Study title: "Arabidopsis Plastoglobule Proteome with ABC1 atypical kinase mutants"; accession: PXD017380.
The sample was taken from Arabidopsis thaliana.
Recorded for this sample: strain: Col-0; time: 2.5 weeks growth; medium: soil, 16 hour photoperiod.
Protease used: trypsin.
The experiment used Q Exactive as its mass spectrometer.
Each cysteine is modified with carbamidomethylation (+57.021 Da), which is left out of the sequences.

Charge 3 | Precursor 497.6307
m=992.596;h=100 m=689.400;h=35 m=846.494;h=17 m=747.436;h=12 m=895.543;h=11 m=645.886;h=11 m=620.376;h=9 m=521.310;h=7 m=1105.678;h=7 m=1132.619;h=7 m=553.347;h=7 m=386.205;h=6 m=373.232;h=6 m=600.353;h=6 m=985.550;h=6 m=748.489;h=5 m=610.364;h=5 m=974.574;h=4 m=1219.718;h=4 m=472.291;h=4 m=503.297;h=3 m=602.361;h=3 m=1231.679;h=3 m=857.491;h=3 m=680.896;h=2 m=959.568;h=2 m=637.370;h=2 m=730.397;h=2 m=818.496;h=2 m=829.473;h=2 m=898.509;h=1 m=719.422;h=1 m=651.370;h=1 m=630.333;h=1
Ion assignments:
| m/z | ion |
|---|---|
| 992.60 | y8 |
| 689.40 | y12²⁺ |
| 895.54 | y7 |
| 645.89 | y11²⁺ |
| 620.38 | y5 |
| 521.31 | y4 |
| 1105.68 | y9 |
| 553.35 | y9²⁺ |
| 386.21 | b4 |
| 600.35 | int(PFKVQ) |
| 610.36 | y10²⁺ |
| 1219.72 | y10 |
| 472.29 | int(PFKV) |
| 503.30 | y4-H2O |
| 637.37 | y11-NH3²⁺ |
Peptide candidates: {"ISANLPFKVQFVK": "confident, 99%"}
Mods: none; Elemental formula: C72H115N17O17; Precursor mass error: +3.1 ppm; Cleavages seen: 8 of 12; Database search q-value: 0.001; Source protein: Ferredoxin-thioredoxin reductase subunit A2, chloroplastic (FTRA2, Q8LBP6); Position in protein: 148-160; Neutral mass: 1489.870 Da; Residues the ladder does not order: F7-K8, Q10-K13